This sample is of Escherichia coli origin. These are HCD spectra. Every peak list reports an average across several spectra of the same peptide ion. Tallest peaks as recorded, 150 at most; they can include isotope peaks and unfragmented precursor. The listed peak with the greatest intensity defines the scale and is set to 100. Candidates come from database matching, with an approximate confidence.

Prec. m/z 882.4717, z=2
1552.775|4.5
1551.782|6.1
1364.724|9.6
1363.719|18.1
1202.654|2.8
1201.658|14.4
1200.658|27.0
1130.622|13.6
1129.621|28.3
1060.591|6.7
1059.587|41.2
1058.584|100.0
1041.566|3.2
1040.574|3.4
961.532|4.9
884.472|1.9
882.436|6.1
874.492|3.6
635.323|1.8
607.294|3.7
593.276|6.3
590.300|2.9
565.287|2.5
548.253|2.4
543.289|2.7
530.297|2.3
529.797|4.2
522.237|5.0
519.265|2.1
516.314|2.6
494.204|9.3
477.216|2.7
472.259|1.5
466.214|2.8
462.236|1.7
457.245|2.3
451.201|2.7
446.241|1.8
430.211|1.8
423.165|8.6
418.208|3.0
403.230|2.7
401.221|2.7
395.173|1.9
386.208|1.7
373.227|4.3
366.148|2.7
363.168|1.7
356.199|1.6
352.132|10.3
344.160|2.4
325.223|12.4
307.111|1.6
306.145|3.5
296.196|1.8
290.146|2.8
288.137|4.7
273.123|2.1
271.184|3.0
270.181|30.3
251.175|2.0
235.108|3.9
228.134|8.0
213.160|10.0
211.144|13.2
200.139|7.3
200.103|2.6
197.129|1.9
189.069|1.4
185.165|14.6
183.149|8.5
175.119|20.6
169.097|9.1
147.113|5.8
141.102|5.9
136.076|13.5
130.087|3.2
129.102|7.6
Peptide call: IVGMYAAPSGSTLLIDR - secure
Modifications: none; Theoretical neutral mass: 1762.9288 Da; Bond coverage: 12 of 16; Source protein: Constitutive lysine decarboxylase (ldcC, P52095)
Peak assignments: 1058.584: y10, 1059.587: y10 13C, 270.181: b3, 1129.621: y11, 1200.658: y12, 175.119: y1, 1363.719: y13, 185.165: a2, 1201.658: y12 13C, 1130.622: y11 13C, 136.076: Imm-Y, 352.132: int. GMY, 213.160: b2, 1364.724: y13 13C, 169.097: int. AP, 423.165: int. GMYA, 1060.591: y10 13C2, 1551.782: y15, 141.102: int. AP-CO, 961.532: y9, 288.137: int. VGM, 1552.775: y15 13C, 373.227: a4, 529.797: y10^2, 235.108: int. YA, 874.492: y8, 306.145: int. YAA, 1040.574: y10-H2O, 1041.566: y10-H2O 13C, 271.184: b3 13C, 290.146: y2, 1202.654: y12 13C2, 366.148: int. MYA, 401.221: b4, 403.230: y3, 451.201: int. VGMY, 516.314: y4, 530.297: y10^2 13C, 635.323: b6, 472.259: y9-H2O^2, 189.069: int. GM